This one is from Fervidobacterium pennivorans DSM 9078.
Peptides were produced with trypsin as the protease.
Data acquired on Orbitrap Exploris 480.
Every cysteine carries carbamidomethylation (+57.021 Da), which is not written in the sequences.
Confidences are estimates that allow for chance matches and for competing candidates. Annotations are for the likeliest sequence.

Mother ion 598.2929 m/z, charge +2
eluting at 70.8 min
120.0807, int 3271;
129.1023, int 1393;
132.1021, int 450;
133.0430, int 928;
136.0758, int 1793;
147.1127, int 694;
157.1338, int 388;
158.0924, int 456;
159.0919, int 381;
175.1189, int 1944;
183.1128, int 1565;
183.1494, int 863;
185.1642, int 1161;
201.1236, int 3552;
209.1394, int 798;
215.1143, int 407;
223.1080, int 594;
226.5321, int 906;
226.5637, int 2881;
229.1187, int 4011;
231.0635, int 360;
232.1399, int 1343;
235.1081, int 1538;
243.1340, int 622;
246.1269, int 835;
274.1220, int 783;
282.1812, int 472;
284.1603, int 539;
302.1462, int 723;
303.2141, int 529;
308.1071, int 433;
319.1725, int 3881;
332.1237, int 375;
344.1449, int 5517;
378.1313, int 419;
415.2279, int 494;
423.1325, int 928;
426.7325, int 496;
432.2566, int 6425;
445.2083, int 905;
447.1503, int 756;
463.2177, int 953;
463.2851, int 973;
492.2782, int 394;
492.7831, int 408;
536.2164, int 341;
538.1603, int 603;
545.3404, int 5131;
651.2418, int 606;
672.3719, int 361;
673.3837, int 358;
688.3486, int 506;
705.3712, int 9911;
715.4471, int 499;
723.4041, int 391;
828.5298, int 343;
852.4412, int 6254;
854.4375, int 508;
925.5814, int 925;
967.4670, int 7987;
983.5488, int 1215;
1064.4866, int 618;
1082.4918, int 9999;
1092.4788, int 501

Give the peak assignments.
120.0807 = imm(F), 133.0430 = imm(C(cam)), 158.0924 = y1-NH3, 175.1189 = y1, 201.1236 = a2, 215.1143 = y2-NH3, 229.1187 = b2, 231.0635 = internal DD, 232.1399 = y2, 246.1269 = internal CI-CO, 274.1220 = internal CI, 302.1462 = y3-NH3, 308.1071 = internal FC, 319.1725 = y3, 344.1449 = b3, 378.1313 = internal DDF, 415.2279 = y4-NH3, 423.1325 = internal DFC, 432.2566 = y4, 536.2164 = internal DFCI, 538.1603 = internal DDFC, 545.3404 = y5, 651.2418 = b5, 688.3486 = y6-NH3, 705.3712 = y6, 852.4412 = y7, 967.4670 = y8, 1064.4866 = y9-H2O, 1082.4918 = y9

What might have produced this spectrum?
IDDFCILSGR
Posterior probability: 0.99